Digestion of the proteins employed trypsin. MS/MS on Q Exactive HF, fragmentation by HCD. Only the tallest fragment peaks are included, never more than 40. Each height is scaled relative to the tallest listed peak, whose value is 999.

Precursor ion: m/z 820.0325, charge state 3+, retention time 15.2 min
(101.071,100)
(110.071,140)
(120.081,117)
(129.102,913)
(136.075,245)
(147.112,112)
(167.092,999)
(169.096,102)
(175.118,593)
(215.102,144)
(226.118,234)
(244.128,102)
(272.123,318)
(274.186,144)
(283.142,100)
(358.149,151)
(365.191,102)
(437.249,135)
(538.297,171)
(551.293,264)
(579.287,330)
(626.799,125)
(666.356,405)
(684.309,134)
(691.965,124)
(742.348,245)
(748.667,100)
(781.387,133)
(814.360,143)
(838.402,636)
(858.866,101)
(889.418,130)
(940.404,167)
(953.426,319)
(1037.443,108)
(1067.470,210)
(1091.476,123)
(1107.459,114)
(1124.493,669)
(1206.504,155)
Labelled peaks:
* 101.071 = Imm-Q
* 110.071 = Imm-H
* 120.081 = Imm-F
* 136.075 = Imm-Y
* 175.118 = y1
* 215.102 = b2
* 244.128 = a3
* 272.123 = b3
* 274.186 = y2
* 358.149 = internal H[Carbamidomethyl]Y
* 365.191 = internal GLH[Carbamidomethyl]
* 437.249 = y3
* 538.297 = y4
* 551.293 = a5
* 579.287 = b5
* 626.799 = y11^2+
* 666.356 = y5
* 684.309 = y12^2+
* 742.348 = b6
* 748.667 = y19^3+
* 781.387 = y6
* 814.360 = parent-NH3^3+
* 838.402 = y7
* 858.866 = y15^2+
* 889.418 = b7
* 940.404 = y16^2+
* 953.426 = y8
* 1037.443 = y17^2+
* 1067.470 = y9
* 1091.476 = b9
* 1107.459 = y10-NH3
* 1124.493 = y10
* 1206.504 = b10
Best hit: VDGLH[Carbamidomethyl]YFSDDKGNDGDQTYVR, 0.85; or another sequence or form, 0.15
Molecular formula: C105H152N30O39
Calculated monoisotopic mass: 2457.0833 Da
Error: -3.1 ppm
Intensity explained: 73%
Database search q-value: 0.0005
Order not shown by the fragments: V1-D2, S8-D9